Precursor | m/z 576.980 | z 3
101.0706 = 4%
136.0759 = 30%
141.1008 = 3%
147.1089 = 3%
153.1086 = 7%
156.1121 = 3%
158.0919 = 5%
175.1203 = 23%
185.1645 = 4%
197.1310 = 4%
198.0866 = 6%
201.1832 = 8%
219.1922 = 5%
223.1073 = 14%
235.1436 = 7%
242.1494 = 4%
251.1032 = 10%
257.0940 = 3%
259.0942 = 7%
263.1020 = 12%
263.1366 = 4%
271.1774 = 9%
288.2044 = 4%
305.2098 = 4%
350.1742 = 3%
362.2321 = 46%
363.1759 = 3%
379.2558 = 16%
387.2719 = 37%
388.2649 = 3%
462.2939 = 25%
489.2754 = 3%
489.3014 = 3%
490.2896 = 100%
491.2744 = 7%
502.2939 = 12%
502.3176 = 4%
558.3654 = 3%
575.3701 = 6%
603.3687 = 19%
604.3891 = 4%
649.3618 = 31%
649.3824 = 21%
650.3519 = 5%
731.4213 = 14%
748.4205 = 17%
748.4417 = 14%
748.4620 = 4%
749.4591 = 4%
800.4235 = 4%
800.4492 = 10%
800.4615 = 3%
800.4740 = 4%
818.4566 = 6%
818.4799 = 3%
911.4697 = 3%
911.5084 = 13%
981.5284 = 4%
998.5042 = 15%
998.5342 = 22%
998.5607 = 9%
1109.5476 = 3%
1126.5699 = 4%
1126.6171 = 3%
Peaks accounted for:
- 101.0706: immonium Q
- 136.0759: immonium Y
- 158.0919: y1-NH3
- 175.1203: y1
- 223.1073: int. SY-CO
- 235.1436: int. YV-CO
- 242.1494: int. QI
- 251.1032: int. SY
- 263.1020: int. FD
- 263.1366: int. YV
- 271.1774: y2-NH3
- 288.2044: y2
- 305.2098: tag ion
- 350.1742: int. SYV
- 362.2321: b1
- 387.2719: y3
- 462.2939: a2
- 490.2896: b2
- 491.2744: y8-NH3++
- 502.2939: y4
- 575.3701: a3
- 603.3687: b3
- 649.3618: y5
- 731.4213: b4
- 748.4417: y6
- 800.4615: b5-H2O
- 818.4566: b5
- 911.5084: y7
- 981.5284: b6
- 998.5342: y8
- 1109.5476: y9-NH3
- 1126.5699: y9
ID: (+304.21)-GQIQSYVFDVIR
Assignment confidence: 99%
Mods: an iTRAQ 8-plex tag on the N-terminus; Chemical formula: C72[13C]7H125N20[15N]O22; Theoretical neutral mass: 1727.9513 Da; Residues whose order the peaks leave open: none

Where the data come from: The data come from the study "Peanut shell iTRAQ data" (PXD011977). Sample organism: Arachis hypogaea. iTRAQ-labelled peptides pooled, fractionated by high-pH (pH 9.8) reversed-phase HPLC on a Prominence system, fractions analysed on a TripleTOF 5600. Sample details: run type: fraction series; material: shell; extract: high-pH reversed-phase peptide fraction; itraq channels: mixed treatment conditions. Cleaved with trypsin. Recorded on TripleTOF 5600.